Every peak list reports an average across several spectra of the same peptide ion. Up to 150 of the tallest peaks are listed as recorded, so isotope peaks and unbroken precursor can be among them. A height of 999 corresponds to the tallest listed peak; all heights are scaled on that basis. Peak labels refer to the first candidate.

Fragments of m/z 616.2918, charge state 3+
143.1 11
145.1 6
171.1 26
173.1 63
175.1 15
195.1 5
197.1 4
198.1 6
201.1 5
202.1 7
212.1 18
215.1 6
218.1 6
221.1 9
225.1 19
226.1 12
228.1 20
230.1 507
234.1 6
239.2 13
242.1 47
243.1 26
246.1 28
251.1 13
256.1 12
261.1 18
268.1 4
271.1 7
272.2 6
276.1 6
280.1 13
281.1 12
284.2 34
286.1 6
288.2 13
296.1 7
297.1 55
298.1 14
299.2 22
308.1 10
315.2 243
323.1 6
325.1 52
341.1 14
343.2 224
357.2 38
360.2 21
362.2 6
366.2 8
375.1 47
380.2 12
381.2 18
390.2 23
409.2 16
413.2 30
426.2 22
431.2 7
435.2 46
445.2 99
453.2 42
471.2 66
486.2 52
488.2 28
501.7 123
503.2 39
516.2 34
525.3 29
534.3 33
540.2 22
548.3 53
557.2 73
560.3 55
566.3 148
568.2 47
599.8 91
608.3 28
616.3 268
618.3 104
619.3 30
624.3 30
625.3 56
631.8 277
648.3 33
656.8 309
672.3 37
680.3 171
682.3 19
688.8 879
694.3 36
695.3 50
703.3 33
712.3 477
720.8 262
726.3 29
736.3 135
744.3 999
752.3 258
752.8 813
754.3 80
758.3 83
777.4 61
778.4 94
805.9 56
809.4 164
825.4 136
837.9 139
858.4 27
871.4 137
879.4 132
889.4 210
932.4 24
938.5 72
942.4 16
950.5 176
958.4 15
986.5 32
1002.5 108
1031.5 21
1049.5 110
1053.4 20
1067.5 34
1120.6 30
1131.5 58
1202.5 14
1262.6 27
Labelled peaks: 435.2 is y3 +M(ox)LR; 695.3 is y5 +M(ox)I; 752.3 is y6 +G; 889.4 is y7 +H; 445.2 is y7++; 1002.5 is y8 +L; 501.7 is y8++; 1131.5 is y9 +E; 566.3 is y9++; 1262.6 is y10 +M; 631.8 is y10++; 688.8 is y11++ +N; 752.8 is y12++ +Q; 809.4 is y13++ +L; 837.9 is y14++ +G; 173.1 is b2 +DG; 230.1 is b3 +G; 343.2 is b4 +L; 471.2 is b5 +Q; 871.4 is y7-H2O; 325.1 is b4-H2O; 453.2 is b5-H2O; 315.2 is a4; 680.3 is y11-NH3++ or y11-H2O++; 744.3 is y12-H2O++ or y12-NH3++
Matches: {"DGGLQNMELHGM(ox)IM(ox)LR": "very high"}
Molecular formula: C75H127N23O25S3 | Calculated monoisotopic mass: 1845.8536 Da | From protein: Coatomer subunit delta (Arcn1, Q66H80) | Residues: 289-304 | Organism: Rattus norvegicus

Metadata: Taxon: Rattus norvegicus. Fragmentation technique: CID. MS2 resolution: low (0.5 m/z tolerance).